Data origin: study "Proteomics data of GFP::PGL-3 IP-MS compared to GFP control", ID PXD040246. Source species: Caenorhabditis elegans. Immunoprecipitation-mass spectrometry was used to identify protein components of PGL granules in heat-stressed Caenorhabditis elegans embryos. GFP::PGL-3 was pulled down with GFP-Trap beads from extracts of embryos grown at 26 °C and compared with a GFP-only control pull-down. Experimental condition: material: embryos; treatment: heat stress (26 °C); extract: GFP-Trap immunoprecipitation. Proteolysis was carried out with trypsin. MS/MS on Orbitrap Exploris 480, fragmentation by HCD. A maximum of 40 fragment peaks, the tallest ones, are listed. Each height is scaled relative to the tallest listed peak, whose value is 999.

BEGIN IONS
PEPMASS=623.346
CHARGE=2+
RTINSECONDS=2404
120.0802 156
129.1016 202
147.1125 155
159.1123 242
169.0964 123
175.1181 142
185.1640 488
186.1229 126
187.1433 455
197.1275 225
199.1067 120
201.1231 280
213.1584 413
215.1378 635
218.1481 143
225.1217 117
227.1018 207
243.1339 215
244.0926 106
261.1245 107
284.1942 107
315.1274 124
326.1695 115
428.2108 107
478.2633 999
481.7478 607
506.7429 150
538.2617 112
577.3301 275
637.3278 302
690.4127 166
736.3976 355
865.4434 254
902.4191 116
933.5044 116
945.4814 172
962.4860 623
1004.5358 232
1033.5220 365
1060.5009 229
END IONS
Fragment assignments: 175.1181 is y1 | 538.2617 is y4 | 637.3278 is y5 | 736.3976 is y6 | 865.4434 is y7 | 962.4860 is y8 | 481.7478 is y8++ | 1033.5220 is y9 | 213.1584 is b2 | 284.1942 is b3 | 945.4814 is y8-NH3 | 690.4127 is b7-H2O | 185.1640 is a2 | 169.0964 is int. AP | 199.1067 is int. PE-CO | 227.1018 is int. PE | 326.1695 is int. PEV
Best match: LVAPEVVEAYR (firm, 99%)
PTMs: none; Backbone bonds with an ion: 7 of 10; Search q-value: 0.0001; Species: Caenorhabditis elegans; Precursor neutral mass: 1244.677 Da